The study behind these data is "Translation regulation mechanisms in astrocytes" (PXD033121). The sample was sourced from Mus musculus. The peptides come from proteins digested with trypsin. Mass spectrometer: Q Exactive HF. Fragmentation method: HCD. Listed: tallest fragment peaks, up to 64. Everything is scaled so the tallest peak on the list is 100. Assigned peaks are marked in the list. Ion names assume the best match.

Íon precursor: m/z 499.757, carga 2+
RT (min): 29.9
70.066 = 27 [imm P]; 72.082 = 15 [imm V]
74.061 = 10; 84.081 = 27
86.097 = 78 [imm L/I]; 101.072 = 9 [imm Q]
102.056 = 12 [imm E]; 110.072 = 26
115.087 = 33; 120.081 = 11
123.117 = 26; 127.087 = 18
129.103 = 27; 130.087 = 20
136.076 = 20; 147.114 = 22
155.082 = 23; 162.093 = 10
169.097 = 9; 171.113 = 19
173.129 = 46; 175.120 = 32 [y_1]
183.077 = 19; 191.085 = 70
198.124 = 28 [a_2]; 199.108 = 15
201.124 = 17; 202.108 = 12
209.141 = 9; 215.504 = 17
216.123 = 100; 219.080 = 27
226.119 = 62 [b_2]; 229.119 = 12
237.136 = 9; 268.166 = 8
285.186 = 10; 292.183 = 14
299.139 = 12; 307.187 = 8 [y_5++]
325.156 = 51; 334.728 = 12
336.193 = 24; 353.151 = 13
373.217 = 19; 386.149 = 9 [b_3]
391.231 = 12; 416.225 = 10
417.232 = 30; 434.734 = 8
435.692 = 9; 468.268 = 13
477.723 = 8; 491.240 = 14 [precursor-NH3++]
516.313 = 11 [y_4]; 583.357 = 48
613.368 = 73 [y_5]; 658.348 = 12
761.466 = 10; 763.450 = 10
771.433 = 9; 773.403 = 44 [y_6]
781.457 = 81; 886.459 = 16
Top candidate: (+26.02)-AQC(+57.02)PIVER
Match probability: 0.80
Next best: other [0.20]
Precursor neutral mass: 997.499 Da